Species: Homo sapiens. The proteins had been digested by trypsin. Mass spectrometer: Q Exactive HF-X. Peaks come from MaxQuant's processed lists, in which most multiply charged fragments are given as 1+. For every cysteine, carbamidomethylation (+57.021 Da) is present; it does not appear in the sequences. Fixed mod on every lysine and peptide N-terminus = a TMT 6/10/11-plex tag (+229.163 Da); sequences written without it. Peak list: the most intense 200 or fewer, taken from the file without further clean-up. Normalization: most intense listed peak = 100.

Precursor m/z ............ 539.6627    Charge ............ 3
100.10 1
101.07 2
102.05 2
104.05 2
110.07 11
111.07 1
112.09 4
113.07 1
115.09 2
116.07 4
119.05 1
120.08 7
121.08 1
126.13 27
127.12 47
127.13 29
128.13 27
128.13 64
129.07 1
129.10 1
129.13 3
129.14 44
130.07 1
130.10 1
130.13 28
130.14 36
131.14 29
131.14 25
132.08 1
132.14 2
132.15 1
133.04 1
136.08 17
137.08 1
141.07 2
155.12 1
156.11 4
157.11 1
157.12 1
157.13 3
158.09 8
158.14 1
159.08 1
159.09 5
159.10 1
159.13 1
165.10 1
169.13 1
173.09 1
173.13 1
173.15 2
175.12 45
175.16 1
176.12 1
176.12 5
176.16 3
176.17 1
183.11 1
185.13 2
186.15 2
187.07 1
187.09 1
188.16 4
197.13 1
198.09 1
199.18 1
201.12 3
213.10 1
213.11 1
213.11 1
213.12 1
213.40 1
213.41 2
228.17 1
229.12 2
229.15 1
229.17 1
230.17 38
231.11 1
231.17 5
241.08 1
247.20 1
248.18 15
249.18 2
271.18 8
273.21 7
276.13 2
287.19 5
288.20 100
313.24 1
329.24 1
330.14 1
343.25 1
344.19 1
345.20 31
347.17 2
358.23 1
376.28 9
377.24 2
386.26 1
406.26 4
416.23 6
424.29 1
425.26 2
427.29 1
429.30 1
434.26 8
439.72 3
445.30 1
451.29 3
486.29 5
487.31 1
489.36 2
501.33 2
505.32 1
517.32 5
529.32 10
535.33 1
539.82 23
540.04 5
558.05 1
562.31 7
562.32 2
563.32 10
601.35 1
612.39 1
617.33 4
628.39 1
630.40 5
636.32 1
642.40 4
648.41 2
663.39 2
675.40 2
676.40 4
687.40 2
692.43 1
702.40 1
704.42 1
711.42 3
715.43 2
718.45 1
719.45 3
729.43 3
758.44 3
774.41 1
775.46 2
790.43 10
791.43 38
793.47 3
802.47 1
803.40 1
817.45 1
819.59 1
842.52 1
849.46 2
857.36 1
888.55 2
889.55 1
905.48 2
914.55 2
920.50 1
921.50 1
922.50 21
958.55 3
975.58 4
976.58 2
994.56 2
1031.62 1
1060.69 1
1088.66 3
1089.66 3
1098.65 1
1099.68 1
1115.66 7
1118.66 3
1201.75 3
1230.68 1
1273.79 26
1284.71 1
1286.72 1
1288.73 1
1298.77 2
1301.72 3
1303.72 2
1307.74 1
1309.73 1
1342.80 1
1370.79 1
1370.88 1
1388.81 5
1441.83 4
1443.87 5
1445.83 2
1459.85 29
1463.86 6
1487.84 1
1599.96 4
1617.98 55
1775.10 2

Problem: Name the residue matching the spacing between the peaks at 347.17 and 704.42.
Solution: Gap: 357.25 | Match: lysine (K) with a TMT 6/10/11-plex tag | Residue mass: 357.26

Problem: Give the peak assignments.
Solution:
y1 +R 175.12
y3 +GD 347.17
y4 +K 704.42
y5 +A 775.46
y6 +L 888.55
y7 +S 975.58
y8 +L 1088.66
y9 +L 1201.75
b1 +N(+0.98) 345.20
b2 +A 416.23
b3 +L 529.32
b4 +L 642.40
b5 +S 729.43
b6 +L 842.52
y1-H2O 157.11
y1-NH3 158.09
y3-NH3 330.14
y4-NH3 687.40
y5-NH3 758.44
y7-NH3 958.55
b5-H2O 711.42
a3 501.33
Imm-R-NH3 112.09
tag ion 230.17
reporter ion 126.13
reporter ion 127.12
reporter ion 127.13
reporter ion 128.13
reporter ion 128.13
reporter ion 129.13
reporter ion 129.14
reporter ion 130.13
reporter ion 130.14
reporter ion 131.14
reporter ion 131.14
reporter ion 13C 132.14
reporter ion 13C 132.15
y1 13C 176.12
tag ion 13C 231.17
y6 13C 889.55
y7 13C 976.58
y8 13C 1089.66

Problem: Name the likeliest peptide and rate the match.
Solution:
* N(+0.98)ALLSLAKGDR (0.99)

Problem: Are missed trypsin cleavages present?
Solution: No cut occurred after K8, so the count is 1.